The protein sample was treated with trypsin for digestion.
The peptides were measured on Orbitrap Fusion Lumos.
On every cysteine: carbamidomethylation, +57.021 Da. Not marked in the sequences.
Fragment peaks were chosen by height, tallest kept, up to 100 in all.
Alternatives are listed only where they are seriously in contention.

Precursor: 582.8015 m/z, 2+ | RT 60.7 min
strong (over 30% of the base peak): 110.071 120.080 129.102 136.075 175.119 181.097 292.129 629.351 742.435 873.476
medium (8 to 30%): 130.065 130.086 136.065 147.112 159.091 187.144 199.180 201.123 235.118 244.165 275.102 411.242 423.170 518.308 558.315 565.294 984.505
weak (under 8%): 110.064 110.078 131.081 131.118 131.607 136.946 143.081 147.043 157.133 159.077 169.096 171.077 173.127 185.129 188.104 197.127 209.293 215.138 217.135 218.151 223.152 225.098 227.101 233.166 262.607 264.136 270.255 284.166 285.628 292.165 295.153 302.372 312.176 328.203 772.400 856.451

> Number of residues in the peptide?
Its length is 9 residues.

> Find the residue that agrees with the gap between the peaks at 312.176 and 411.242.
It works out to 99.066, which fits valine (V) (residue mass 99.068).

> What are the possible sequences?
{"YQMLAFVHR": "99%"}

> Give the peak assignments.
175.119 is y1 +R, 312.176 is y2 +H, 411.242 is y3 +V, 558.315 is y4 +F, 629.351 is y5 +A, 742.435 is y6 +L, 873.476 is y7 +M, 292.129 is b2 +YQ, 423.170 is b3 +M, 295.153 is y2-NH3, 856.451 is y7-NH3, 984.505 is y8-NH3, 275.102 is b2-NH3, 264.136 is a2, 157.133 is internal-LA-CO, 185.129 is internal-LA, 110.071 is imm H, 120.080 is imm F, 136.075 is imm Y

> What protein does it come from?
ARF GTPase-activating protein GIT2 (GIT2, Q14161), residues 111 to 119.

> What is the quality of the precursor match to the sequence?
The error is -2.2 ppm, given a calculated m/z of 582.8028.

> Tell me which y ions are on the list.
y1, y2, y3, y4, y5, y6 and y7.

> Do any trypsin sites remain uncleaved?
None were missed.